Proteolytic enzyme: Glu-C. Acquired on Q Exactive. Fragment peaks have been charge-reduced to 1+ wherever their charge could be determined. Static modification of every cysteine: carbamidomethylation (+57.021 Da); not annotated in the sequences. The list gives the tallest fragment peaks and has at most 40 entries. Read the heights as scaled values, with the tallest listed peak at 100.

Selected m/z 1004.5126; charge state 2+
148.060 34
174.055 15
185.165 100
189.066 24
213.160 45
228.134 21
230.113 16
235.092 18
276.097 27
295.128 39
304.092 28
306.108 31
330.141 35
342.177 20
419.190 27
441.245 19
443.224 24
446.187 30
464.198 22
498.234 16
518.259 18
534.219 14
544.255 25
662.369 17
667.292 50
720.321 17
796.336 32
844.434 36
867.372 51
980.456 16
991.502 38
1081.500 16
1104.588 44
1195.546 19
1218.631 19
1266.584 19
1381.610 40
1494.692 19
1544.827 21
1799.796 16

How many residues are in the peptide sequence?
A total of 18 residues.

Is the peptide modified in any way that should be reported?
Nope.

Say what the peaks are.
148.060,y1
235.092,y2
464.198,y4
330.141,b3
443.224,b4
844.434,b7
991.502,b8
1104.588,b9
1218.631,b11
1544.827,b14
446.187,y4-H2O
228.134,int IGG
342.177,int NVQ

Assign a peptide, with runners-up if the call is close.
{"NSQLCKLFIGGLNVQTSE": 0.99}